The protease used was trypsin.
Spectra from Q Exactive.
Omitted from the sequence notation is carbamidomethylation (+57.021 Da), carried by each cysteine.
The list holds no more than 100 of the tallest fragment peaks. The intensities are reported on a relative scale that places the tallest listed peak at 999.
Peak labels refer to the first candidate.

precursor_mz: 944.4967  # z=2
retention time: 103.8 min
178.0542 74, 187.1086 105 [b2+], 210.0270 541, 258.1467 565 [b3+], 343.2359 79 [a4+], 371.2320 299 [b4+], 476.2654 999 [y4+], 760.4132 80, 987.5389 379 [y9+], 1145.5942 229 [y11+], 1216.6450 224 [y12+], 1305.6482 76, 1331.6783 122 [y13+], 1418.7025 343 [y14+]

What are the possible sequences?
1. SVALVSDAGTPLVSDPGFR (99%)

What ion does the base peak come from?
For m/z 476.2654, the assignment is y4+: the last 4 residues (PGFR), charge 1+.

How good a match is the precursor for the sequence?
The calculated m/z comes out at 944.4942, for an error of +2.7 ppm.

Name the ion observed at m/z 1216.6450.
The m/z 1216.6450 peak is y12+, meaning the last 12 residues (AGTPLVSDPGFR), charge 1+.